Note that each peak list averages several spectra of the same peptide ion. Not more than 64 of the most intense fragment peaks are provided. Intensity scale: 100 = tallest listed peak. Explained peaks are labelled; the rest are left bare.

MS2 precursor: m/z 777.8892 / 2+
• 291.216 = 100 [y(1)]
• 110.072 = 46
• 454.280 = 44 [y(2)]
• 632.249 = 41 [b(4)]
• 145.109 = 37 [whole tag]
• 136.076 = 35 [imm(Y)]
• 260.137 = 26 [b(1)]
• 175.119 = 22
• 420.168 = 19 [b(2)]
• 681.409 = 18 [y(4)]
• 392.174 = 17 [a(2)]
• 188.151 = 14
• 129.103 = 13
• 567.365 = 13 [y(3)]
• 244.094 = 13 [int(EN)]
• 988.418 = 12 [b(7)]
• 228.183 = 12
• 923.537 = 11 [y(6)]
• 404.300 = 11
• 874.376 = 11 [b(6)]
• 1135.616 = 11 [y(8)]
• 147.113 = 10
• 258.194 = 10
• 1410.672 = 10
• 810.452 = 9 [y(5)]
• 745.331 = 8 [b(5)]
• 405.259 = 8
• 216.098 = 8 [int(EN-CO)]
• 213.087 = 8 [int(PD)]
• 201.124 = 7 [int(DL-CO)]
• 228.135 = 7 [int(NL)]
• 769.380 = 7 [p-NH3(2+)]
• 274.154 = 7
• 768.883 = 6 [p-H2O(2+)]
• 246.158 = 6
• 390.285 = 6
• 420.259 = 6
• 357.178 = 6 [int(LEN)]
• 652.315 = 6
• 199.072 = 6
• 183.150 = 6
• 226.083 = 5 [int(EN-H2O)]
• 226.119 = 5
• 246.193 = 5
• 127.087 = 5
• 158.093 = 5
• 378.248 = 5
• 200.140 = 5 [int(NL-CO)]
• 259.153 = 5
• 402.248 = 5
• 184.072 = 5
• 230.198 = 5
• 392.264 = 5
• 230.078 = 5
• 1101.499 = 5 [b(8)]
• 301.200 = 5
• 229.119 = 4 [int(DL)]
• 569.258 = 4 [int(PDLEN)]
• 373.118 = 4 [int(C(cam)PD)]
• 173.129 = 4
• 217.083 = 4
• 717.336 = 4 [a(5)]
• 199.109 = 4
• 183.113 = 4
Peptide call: (itraq4)-DC(cam)PDLENLYK(itraq4), probability 0.99
Mods: an iTRAQ 4-plex tag on the N-terminus, carbamidomethylation on C2 and an iTRAQ 4-plex tag on K10; Elemental formula: C62[13C]6H107N15[15N]2O22S; Residues the ladder does not order: P3-D4

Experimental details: Taxon: Plasmodium falciparum. Fragmentation by HCD.